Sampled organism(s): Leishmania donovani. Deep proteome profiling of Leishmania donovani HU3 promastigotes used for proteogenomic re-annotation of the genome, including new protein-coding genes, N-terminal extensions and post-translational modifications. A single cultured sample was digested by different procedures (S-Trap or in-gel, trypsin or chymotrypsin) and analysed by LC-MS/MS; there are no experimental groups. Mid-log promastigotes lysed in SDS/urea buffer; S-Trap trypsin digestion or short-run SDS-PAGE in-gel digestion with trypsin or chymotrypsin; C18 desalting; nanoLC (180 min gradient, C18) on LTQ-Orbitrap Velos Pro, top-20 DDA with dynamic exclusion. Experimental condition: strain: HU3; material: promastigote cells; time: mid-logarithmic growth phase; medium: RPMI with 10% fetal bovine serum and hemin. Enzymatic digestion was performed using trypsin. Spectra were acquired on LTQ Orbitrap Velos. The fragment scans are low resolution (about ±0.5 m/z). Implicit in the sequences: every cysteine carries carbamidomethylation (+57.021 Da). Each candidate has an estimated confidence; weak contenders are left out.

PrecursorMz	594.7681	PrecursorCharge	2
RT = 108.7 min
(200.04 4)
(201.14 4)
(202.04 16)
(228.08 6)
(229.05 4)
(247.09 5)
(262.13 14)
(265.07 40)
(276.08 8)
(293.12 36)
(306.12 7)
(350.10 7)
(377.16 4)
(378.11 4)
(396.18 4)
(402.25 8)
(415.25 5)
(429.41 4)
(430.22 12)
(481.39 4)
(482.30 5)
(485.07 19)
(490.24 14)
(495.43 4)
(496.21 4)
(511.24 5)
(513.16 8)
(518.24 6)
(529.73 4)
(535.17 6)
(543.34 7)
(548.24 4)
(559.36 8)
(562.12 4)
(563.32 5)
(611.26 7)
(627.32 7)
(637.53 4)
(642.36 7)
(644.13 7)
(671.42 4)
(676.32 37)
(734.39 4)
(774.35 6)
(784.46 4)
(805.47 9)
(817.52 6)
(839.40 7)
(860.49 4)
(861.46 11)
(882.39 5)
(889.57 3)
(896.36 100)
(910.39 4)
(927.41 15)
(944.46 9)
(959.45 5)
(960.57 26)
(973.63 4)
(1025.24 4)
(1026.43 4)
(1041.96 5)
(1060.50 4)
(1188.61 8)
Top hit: YEGYWLDDK [99%]
Elemental formula: C56H73N11O18
Explained intensity: 46%
Backbone bonds with an ion: 6 of 8
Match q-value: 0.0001
Peak assignments:
896.36,y7
265.07,a2
676.32,y5
293.12,b2
927.41,b7
490.24,y4
262.13,y2
513.16,b4
350.10,b3
839.40,y6
377.16,y3